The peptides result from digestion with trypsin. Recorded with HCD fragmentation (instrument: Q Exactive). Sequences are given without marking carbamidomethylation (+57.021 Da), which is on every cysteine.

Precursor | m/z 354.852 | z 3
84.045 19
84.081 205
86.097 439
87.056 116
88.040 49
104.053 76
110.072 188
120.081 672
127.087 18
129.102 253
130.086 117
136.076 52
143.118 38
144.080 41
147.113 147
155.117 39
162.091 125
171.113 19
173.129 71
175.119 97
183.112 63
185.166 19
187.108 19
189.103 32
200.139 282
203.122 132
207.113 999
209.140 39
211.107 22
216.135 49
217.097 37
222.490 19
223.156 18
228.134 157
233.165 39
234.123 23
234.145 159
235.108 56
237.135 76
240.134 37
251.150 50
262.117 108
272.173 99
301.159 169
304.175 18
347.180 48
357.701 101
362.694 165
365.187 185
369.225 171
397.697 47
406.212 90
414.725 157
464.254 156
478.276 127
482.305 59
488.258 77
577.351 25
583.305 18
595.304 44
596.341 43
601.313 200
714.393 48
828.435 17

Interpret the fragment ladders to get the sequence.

The precursor m/z of 354.852 at charge 3+ translates to a neutral mass of 1061.534 Da.

Starting from water plus a proton (19.018), the y series reads from the C-terminus:
y1 147.113: +128.095 = K
y2 234.145: +87.032 = S
y3 365.187: +131.042 = M
y4 464.254: +99.067 = V
y5 601.313: +137.059 = H
y6 714.393: +113.080 = L/I
y7 828.435: +114.042 = N
The last y ion falls 234.11 short of MH+, which corresponds to a gap that fits A + Y, or F + S, or H + P (order open)

What the steps support is <gap 234.11>NLHVMSK; they leave the rest open. Leu and Ile weigh the same, so both are written L.

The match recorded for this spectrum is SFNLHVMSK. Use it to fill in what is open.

234.11 Da is SF, whose residues add up to 234.100.
The peptide's calculated mass is 1061.533 Da.

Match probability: 99%
Explained peaks: 84.081 imm(K-NH3) | 86.097 imm(L/I) | 87.056 imm(N) | 104.053 imm(M) | 110.072 imm(H) | 120.081 imm(F) | 129.102 y1-H2O | 130.086 y1-NH3 | 147.113 y1 | 200.139 internal NL-CO | 207.113 a2 | 209.140 internal HV-CO | 216.135 y2-H2O | 217.097 b2-H2O | 223.156 internal LH-CO | 228.134 internal NL | 234.123 internal FN-CO | 234.145 y2 | 235.108 b2 | 237.135 internal HV | 251.150 internal LH | 262.117 internal FN | 301.159 y5(2+) | 347.180 y3-H2O | 357.701 y6(2+) | 365.187 y3 | 406.212 y7-NH3(2+) | 414.725 y7(2+) | 464.254 y4 | 488.258 y8(2+) | 583.305 y5-H2O | 601.313 y5 | 714.393 y6 | 828.435 y7